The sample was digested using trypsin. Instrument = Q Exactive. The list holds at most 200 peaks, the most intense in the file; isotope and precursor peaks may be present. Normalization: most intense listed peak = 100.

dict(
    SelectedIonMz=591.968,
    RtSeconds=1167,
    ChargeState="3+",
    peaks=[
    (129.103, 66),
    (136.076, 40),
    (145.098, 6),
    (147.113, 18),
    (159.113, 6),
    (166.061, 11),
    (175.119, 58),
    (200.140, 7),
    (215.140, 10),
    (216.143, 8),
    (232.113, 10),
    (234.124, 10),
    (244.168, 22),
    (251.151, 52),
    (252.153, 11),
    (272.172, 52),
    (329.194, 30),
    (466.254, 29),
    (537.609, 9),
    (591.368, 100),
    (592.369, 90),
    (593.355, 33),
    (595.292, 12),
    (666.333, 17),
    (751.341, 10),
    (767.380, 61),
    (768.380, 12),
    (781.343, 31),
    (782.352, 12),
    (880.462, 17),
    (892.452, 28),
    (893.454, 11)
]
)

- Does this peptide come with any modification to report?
  No, nothing to report.

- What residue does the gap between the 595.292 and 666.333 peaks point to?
  The peaks are 71.041 apart, matching alanine (A) with residue mass 71.037.

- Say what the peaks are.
  y7 767.380; y1 175.119; b2 251.151; b7 781.343; y3 329.194; y4 466.254; y6 666.333; y8 880.462; y5 595.292; b7 M+1 782.352; y7 M+1 768.380; b2 M+1 252.153; internal LT 215.140

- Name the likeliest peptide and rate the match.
  LHTEGDQLLTAEHPGR
Estimated probability: 99%
Other possibilities: none close

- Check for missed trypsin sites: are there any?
  No site was missed.

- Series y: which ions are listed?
  y1, y3, y4, y5, y6, y7 and y8.